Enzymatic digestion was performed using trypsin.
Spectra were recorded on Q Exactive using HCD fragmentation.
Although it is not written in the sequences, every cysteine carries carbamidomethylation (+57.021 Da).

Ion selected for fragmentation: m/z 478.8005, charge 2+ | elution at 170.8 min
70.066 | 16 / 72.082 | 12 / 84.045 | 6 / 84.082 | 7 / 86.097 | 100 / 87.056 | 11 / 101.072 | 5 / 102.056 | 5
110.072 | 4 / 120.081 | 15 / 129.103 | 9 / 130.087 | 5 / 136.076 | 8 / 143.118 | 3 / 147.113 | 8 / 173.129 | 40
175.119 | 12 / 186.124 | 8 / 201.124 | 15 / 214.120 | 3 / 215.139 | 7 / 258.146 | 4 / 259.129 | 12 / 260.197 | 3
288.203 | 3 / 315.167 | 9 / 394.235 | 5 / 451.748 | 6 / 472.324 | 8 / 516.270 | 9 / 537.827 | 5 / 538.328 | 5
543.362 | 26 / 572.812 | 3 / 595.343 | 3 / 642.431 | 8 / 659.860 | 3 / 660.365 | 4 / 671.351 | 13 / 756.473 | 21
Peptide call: SLNVAALIR
Probability correct: 99%
Next best: nothing close
PTMs: none; Chemical formula: C42H77N13O12; Mass error: +5.2 ppm; Neutral mass: 955.586 Da; Stretches of unproven order: S1-L2, A6-L7
Peak annotations: 72.08 is imm. V | 86.10 is imm. L/I | 87.06 is imm. N | 173.13 is a2 | 175.12 is y1 | 186.12 is int. NV-CO | 201.12 is b2 | 214.12 is int. NV | 288.20 is y2 | 315.17 is b3 | 472.32 is y4 | 543.36 is y5 | 642.43 is y6 | 756.47 is y7